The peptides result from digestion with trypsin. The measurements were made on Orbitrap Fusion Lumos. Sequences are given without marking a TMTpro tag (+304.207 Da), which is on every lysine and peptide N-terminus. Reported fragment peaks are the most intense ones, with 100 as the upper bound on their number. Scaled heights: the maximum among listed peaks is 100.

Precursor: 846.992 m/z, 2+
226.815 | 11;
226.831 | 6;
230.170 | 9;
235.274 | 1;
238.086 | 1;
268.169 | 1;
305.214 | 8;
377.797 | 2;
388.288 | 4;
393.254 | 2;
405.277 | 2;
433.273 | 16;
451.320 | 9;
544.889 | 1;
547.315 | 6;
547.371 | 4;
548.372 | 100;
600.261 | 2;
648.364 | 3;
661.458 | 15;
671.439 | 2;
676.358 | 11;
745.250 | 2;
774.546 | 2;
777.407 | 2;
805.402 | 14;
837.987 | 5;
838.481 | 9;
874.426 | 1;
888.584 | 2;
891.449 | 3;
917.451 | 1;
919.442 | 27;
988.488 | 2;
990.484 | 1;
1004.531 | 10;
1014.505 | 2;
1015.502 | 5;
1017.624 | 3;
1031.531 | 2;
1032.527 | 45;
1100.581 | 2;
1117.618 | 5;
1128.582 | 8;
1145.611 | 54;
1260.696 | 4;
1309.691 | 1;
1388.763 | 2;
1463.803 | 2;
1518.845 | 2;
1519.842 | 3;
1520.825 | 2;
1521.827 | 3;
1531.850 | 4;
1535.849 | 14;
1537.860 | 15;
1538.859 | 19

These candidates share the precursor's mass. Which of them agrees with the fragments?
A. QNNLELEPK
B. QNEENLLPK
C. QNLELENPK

Final answer: B, QNEENLLPK.

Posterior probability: 0.99
Assignments: 305.214: whole tag, 405.277: a1, 433.273: b1, 451.320: y1, 547.315: b2, 548.372: y2, 648.364: a3, 661.458: y3, 676.358: b3, 774.546: y4, 777.407: a4, 805.402: b4, 837.987: parent-H2O++, 838.481: parent-NH3++, 888.584: y5, 891.449: a5, 919.442: b5, 1004.531: a6, 1015.502: b6-NH3, 1017.624: y6, 1032.527: b6, 1117.618: a7, 1128.582: b7-NH3, 1145.611: b7